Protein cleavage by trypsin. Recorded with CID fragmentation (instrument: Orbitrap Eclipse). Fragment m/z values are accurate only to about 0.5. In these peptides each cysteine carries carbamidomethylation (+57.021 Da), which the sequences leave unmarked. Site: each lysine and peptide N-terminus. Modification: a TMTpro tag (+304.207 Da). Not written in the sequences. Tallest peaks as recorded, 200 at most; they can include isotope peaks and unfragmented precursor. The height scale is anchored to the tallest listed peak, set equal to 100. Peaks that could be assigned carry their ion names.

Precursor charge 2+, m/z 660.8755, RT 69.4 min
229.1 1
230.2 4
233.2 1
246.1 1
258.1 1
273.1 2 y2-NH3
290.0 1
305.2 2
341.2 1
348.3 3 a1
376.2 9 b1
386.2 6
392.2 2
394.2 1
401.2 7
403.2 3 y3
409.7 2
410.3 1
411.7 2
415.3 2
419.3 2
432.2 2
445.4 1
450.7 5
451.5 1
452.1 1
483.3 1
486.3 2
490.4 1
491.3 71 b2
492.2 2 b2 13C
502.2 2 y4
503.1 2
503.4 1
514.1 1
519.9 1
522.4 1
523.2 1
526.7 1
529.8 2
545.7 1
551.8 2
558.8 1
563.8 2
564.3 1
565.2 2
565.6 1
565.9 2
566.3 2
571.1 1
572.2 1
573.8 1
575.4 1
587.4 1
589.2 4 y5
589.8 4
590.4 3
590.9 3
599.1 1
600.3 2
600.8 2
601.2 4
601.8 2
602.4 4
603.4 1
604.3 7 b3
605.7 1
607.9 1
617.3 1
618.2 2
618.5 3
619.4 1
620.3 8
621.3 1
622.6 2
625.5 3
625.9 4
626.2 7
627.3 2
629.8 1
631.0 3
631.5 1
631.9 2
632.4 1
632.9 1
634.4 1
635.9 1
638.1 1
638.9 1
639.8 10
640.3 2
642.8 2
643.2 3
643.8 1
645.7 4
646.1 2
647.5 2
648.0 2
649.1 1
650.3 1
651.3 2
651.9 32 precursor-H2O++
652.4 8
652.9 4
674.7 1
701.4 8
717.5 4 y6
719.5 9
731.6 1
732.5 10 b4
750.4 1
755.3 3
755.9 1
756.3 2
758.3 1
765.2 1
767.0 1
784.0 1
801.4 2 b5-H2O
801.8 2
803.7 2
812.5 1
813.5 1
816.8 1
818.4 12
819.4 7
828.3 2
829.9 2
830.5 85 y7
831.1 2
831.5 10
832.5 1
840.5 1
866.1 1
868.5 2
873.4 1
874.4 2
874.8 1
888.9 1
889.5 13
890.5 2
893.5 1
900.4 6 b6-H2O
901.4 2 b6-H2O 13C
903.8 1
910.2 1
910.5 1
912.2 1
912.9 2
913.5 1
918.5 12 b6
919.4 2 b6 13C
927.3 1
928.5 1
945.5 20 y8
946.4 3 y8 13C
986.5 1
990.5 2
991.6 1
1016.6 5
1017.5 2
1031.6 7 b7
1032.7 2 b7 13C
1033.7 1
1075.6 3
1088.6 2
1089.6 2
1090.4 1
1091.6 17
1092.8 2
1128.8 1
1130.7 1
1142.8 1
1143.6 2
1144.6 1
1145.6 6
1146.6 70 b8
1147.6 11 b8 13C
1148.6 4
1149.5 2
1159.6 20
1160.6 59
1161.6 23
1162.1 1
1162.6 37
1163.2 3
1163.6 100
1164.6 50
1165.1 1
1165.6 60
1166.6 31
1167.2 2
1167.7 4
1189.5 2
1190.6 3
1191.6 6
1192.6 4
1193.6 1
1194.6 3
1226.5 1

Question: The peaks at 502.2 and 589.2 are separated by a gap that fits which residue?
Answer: Gap: 87.0 | Match: serine (S) | Residue mass: 87.0

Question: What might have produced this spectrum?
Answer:
- ADLQSVLDR	secure, 99%

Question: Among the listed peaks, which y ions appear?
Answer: y3, y4, y5, y6, y7 and y8.

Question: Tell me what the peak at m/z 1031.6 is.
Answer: m/z 1031.6 is labelled b7, which refers to the first 7 residues (ADLQSVL), charge 1+.

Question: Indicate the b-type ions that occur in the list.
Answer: b1, b2, b3, b4, b6, b7 and b8.

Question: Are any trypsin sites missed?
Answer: No, none.